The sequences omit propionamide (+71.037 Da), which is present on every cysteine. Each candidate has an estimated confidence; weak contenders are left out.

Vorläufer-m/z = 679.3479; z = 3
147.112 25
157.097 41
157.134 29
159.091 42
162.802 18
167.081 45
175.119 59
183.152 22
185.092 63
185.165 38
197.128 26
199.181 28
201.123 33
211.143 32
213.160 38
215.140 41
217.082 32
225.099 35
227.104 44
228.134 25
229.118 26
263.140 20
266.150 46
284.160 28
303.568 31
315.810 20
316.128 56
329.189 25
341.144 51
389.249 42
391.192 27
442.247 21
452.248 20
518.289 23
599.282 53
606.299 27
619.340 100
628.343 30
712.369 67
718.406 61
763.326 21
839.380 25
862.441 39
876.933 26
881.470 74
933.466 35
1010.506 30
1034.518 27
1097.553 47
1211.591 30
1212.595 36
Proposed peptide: PSVWELLNSEYVTENKK 0.99
Formula: C92H142N22O30
Protein: Epiplakin 1 (EPPK1, A0A3Q1LMV9)
Stretches of unproven order: P1-S2, W4-E5, N15-K16
Annotated peaks:
  147.112 y(1)
  389.249 y(3)
  518.289 y(4)
  619.340 y(5)
  718.406 y(6)
  881.470 y(7)
  1010.506 y(8)
  1097.553 y(9)
  1211.591 y(10)
  606.299 y(10)(2+)
  876.933 y(14)(2+)
  185.092 b(2)
  284.160 b(3)
  599.282 b(5)
  712.369 b(6)
  167.081 b(2)-H2O
  266.150 b(3)-H2O
  157.097 a(2)
  201.123 internal-VT
  217.082 internal-SE
  228.134 internal-LN
  263.140 internal-YV
  316.128 internal-WE
  159.091 W immonium
  1212.595 y(10) iso1

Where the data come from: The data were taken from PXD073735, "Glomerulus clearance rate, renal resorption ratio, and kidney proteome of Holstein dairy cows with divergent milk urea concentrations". Biological source: Bos taurus. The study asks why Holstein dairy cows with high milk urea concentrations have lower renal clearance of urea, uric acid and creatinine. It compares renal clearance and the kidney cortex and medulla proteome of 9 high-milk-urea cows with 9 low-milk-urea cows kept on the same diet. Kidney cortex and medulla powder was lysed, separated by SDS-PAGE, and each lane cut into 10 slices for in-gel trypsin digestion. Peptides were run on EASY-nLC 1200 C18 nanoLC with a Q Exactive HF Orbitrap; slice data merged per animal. Conditions of this sample: strain: German Holstein; material: kidney cortex and medulla; medium: total mixed ration, 15% crude protein. The sample was digested using trypsin. The instrument in this experiment was Q Exactive HF.